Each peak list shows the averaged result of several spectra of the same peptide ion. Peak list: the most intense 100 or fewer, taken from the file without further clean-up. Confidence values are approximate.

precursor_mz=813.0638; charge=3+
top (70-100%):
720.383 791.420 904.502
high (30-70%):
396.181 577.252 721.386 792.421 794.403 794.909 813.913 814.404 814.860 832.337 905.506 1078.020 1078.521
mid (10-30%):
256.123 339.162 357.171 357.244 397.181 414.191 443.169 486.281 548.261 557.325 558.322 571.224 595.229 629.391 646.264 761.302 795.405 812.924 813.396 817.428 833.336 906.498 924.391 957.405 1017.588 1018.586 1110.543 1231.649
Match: (+42.01)-AAATGYSDAPTDEQLLAYAELPK
Probability: 99%
Modifications: acetylation on the N-terminus
Formula: C108H165N25O39
Matched intensity: 71%
Stretches of unproven order: A1-A3, S7-A9, P10-Q14, L21-K23
Annotation:
357.244 → y3
486.281 → y4
557.325 → y5
720.383 → y6
791.420 → y7
904.502 → y8
1017.588 → y9
794.403 → y14++
256.123 → b3
357.171 → b4
414.191 → b5
577.252 → b6
339.162 → b4-H2O
396.181 → b5-H2O
646.264 → b7-H2O
761.302 → b8-H2O
832.337 → b9-H2O
443.169 → int. PTDE
571.224 → int. PTDEQ
397.181 → b5-H2O isotope
558.322 → y5 isotope
721.386 → y6 isotope
792.421 → y7 isotope
794.909 → y14++ isotope
795.405 → y14++ 2nd isotope
833.336 → b9-H2O isotope
905.506 → y8 isotope
906.498 → y8 2nd isotope
1018.586 → y9 isotope

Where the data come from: Origin (species): Zea mays. Fragmentation type: CID.